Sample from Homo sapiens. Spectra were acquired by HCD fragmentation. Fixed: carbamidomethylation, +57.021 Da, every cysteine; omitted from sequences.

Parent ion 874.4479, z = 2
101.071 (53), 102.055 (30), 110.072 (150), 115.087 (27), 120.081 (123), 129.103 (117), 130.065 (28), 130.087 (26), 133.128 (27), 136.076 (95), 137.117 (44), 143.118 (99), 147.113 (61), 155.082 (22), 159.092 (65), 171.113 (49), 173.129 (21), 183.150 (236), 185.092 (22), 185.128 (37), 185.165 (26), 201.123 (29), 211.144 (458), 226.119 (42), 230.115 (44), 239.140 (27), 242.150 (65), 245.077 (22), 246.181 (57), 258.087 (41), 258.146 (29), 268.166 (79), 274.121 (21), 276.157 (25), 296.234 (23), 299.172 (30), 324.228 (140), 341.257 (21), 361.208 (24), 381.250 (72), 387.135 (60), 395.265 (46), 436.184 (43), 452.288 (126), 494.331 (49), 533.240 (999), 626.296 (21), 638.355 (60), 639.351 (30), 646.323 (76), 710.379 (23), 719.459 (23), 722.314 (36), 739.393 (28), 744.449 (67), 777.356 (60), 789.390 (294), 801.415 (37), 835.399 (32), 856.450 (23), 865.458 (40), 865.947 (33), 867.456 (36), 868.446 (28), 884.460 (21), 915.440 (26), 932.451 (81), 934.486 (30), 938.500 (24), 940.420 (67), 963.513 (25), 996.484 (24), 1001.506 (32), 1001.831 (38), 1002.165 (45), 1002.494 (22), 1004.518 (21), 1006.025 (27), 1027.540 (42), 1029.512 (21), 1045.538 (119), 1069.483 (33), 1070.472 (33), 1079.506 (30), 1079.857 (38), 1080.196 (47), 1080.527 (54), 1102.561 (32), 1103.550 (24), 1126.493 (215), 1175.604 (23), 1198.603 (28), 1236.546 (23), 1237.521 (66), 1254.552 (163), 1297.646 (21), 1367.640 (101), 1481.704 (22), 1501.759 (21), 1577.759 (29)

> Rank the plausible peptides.
AVPLIQGEYMIPCEK
Confidence in the match: 99%
Competing matches: n/a

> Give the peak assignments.
147.113 (y1 +K); 276.157 (y2 +E); 436.184 (y3 +C); 533.240 (y4 +P); 646.323 (y5 +I); 777.356 (y6 +M); 940.420 (y7 +Y); 1126.493 (y9 +GE); 1254.552 (y10 +Q); 1367.640 (y11 +I); 1577.759 (y13 +PL); 789.390 (y13 2+); 171.113 (b2 +AV); 268.166 (b3 +P); 381.250 (b4 +L); 494.331 (b5 +I); 1102.561 (b10); 129.103 (y1-H2O); 130.087 (y1-NH3); 258.146 (y2-H2O); 1236.546 (y10-H2O); 1237.521 (y10-NH3); 143.118 (a2); 183.150 (internal-PL-CO); 211.144 (internal-PL); 242.150 (internal-IQ); 299.172 (internal-IQG); 324.228 (internal-PLI); 387.135 (internal-PCE); 452.288 (internal-PLIQ); 638.355 (internal-PLIQGE); 101.071 (Q immonium); 102.055 (E immonium); 136.076 (Y immonium)

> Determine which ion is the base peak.
m/z: 533.240 | Ion: y4 | Description: the last 4 residues (PCEK), charge 1+

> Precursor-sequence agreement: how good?
The m/z should be 874.4415 in theory, so the error is +7.3 ppm.

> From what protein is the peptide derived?
Cathepsin D (CTSD, P07339), residues 317 to 331.

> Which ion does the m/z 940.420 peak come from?
At m/z 940.420 the ion is y7, which denotes the last 7 residues (YMIPCEK), charge 1+.